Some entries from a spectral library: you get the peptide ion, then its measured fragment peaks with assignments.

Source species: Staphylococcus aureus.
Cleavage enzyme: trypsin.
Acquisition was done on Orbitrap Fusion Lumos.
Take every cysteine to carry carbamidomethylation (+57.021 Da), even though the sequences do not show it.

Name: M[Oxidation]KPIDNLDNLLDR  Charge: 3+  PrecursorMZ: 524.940
745.389, 100 "y6"; 630.362, 69 "y5"; 403.233, 53 "y3"
715.349, 37 "b6"; 698.323, 26 "b6-NH3"; 728.365, 24 "y6-NH3"
516.317, 24 "y4"; 175.119, 18 "y1"; 734.335, 17
613.335, 16 "y5-NH3"; 601.305, 15 "b5"; 290.147, 13 "y2"
440.217, 10 "internal-PIDN"; 605.292, 10; 904.440, 8
423.272, 8; 276.140, 7 "b2"; 326.176, 6
230.078, 6 "internal-DN"; 1003.513, 6; 183.150, 5
392.208, 5; 343.160, 5 "internal-IDN"; 553.300, 5 "internal-PIDNL"
200.141, 5 "internal-NL-CO"; 476.247, 5; 545.234, 4
1057.500, 4 "b9"; 841.417, 4; 555.301, 4
1315.077, 4; 454.230, 4; 710.355, 4
859.470, 4; 756.362, 4; 668.334, 4
358.178, 4 "b6²⁺"; 228.134, 4 "internal-NL"; 651.342, 4
670.323, 3
Chance of being right: 99%

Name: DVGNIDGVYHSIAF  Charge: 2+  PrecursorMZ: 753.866
187.108, 100 "a2"; 215.103, 44 "b2"; 1008.483, 27 "y9"
659.283, 24; 843.401, 22; 166.086, 22 "y1"
386.169, 21 "b4"; 1292.641, 20 "y12"; 272.124, 19 "b3"
574.302, 18 "y5"; 943.435, 16; 893.460, 16 "y8"
237.123, 16 "y2"; 572.261, 15; 772.366, 14
301.129, 13 "internal-YH"; 641.268, 13; 1157.529, 12 "b11"
499.256, 12 "b5"; 544.263, 11; 925.429, 10
1127.564, 10; 172.072, 10 "internal-GN"; 737.367, 10 "y6"
1121.561, 10 "y10"; 1056.510, 9; 1038.506, 9
120.081, 8 "imm. F"; 639.331, 7; 990.460, 7 "y9-H2O"
409.219, 7 "internal-HSIA"; 341.143, 7; 744.374, 7
825.392, 7; 483.236, 7; 299.136, 7
454.229, 7; 856.398, 7; 728.374, 7
110.071, 6 "imm. H"
Chance of being right: 99%

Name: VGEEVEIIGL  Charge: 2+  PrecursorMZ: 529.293
189.122, 100 "y2"; 143.117, 59; 132.101, 53 "y1"
756.374, 48 "b7"; 415.183, 46 "b4"; 643.292, 45 "b6"
657.310, 37; 544.223, 26; 316.115, 19 "internal-GEE"
358.160, 18 "internal-EEV"; 302.207, 18 "y3"; 171.112, 18 "y2-H2O"
643.776, 17; 582.303, 17; 584.715, 15
227.174, 15 "internal-II"; 353.830, 14; 187.070, 13 "internal-GE"
397.173, 12 "b4-H2O"; 143.128, 12; 199.180, 11 "internal-II-CO"
211.333, 10; 222.610, 10; 146.484, 8
143.255, 7; 113.357, 6
Chance of being right: 99%